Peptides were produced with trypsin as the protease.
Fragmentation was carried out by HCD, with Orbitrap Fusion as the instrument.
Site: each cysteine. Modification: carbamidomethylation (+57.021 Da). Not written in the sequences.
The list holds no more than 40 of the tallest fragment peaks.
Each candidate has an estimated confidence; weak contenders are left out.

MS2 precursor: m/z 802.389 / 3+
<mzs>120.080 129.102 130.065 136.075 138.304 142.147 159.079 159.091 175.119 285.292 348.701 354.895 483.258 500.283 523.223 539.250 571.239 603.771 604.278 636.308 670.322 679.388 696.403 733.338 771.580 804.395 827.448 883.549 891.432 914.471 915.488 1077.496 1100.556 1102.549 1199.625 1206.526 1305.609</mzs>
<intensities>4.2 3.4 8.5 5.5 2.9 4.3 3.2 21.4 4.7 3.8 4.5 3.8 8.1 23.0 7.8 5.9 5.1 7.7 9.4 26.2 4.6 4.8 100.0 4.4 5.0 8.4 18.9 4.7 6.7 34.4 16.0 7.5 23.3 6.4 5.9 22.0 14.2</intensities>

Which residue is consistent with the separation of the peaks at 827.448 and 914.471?
For a gap of 87.023, the match is serine (S), with residue mass 87.032.

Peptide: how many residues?
22 residues in total.

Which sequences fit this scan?
AAQHDLPASEGEVWSMPVPVER 99%

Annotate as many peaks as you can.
[(159.091, "immonium W"), (175.119, "y(1)"), (348.701, "y(6) 2+"), (483.258, "y(4)-NH3"), (500.283, "y(4)"), (523.223, "b(5)"), (539.250, "b(11) 2+"), (571.239, "int(PASEGE)"), (603.771, "b(12) 2+"), (604.278, "b(12) 2+ isotope"), (636.308, "b(6)"), (696.403, "y(6)"), (804.395, "b(8)"), (827.448, "y(7)"), (891.432, "b(9)"), (914.471, "y(8)"), (1077.496, "b(11)"), (1100.556, "y(9)"), (1199.625, "y(10)"), (1206.526, "b(12)"), (1305.609, "b(13)")]

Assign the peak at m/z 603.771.
The ion b(12) 2+ accounts for m/z 603.771: the first 12 residues (AAQHDLPASEGE), charge 2+.

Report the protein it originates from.
Katanin p60 ATPase-containing subunit A1 (KATNA1, O75449), residues 85 to 106.